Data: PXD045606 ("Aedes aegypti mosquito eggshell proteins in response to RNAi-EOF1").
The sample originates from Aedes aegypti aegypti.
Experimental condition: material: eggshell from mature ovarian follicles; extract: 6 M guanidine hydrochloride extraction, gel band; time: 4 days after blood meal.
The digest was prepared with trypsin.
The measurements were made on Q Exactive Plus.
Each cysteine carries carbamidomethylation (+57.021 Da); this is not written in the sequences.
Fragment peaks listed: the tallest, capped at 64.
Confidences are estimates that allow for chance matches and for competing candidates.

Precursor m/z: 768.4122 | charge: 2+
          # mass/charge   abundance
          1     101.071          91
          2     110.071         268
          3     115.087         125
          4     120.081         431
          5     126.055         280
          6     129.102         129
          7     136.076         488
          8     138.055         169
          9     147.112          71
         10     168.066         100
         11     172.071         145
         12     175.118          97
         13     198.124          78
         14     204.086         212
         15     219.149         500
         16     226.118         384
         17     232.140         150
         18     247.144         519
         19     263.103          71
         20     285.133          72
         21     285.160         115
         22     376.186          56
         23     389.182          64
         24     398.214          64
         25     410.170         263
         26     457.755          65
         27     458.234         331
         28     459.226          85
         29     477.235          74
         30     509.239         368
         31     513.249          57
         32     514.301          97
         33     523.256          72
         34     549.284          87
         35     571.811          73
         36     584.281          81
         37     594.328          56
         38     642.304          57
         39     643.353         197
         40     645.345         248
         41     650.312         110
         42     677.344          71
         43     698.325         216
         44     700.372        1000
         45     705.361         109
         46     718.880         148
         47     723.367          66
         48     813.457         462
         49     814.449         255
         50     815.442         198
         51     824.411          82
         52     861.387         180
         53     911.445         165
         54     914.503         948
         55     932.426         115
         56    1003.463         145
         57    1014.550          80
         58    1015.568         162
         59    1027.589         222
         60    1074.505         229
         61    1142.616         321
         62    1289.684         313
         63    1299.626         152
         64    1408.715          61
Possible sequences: {"VFFDITIGGKPEGR": "99%"}
Precursor mass error: -2.9 ppm; Backbone bonds with an ion: 11 of 13; From protein: Peptidyl-prolyl cis-trans isomerase (AaeL_AAEL013279, Q16JN0); Protein positions: 26-39; Species: Aedes aegypti; Neutral mass: 1534.810 Da; Order not fixed by the main ion series: G9-K10, P11-E12
Assignments:
- immonium F, 120.081
- y1, 175.118
- a2, 219.149
- y2, 232.140
- b2, 247.144
- int. FD, 263.103
- int. FDI, 376.186
- int. FFD, 410.170
- y9 2+, 457.755
- y4, 458.234
- int. FDIT, 477.235
- b4, 509.239
- y10 2+, 514.301
- int. FFDI, 523.256
- y11 2+, 571.811
- y6, 643.353
- y12 2+, 645.345
- y7, 700.372
- b6-H2O, 705.361
- y13 2+, 718.880
- b6, 723.367
- y8, 813.457
- y9, 914.503
- y10, 1027.589
- y11, 1142.616
- y12, 1289.684